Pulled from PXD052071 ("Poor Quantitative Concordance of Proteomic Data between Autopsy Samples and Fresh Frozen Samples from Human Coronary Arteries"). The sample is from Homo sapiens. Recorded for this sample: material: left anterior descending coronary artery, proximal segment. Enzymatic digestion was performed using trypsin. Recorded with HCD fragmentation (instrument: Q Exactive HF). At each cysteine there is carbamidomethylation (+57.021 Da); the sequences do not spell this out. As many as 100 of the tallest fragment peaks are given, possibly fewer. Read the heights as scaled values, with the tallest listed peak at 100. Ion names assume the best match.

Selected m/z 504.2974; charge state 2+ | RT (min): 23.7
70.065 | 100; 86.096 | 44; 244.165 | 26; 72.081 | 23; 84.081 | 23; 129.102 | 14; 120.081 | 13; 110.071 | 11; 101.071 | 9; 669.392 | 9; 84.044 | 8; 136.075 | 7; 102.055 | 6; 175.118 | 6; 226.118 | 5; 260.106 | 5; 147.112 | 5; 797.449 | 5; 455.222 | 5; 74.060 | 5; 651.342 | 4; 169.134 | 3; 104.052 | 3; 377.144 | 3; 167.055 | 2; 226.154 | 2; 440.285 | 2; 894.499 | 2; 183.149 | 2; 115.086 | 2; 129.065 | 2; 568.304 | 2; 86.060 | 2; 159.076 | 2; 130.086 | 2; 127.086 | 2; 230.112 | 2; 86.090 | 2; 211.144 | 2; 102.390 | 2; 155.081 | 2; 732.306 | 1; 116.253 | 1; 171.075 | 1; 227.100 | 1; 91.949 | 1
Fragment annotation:
  70.065 immonium P
  86.096 immonium L/I
  244.165 y2
  72.081 immonium V
  84.081 immonium K-NH3
  129.102 y1-H2O
  101.071 immonium Q
  669.392 y6
  84.044 immonium Q-NH3
  226.118 PQ internal
  147.112 y1
  797.449 y7
  455.222 PQTQ internal
  74.060 immonium T
  651.342 PQTQPV internal
  226.154 y2-H2O
  440.285 y4
  894.499 y8
  183.149 a2
  568.304 b5
  130.086 y1-NH3
  230.112 QT internal
  211.144 b2
Call: IPQTQPVPK
Confidence in the match: firm, 99%
Could also be: none found
Intensity explained: 79%
Bond coverage: 6 of 8
From protein: Target of Nesh-SH3 (ABI3BP, Q7Z7G0)
Position in protein: 545-553
Organism: Homo sapiens
Observed mass: 1006.580 Da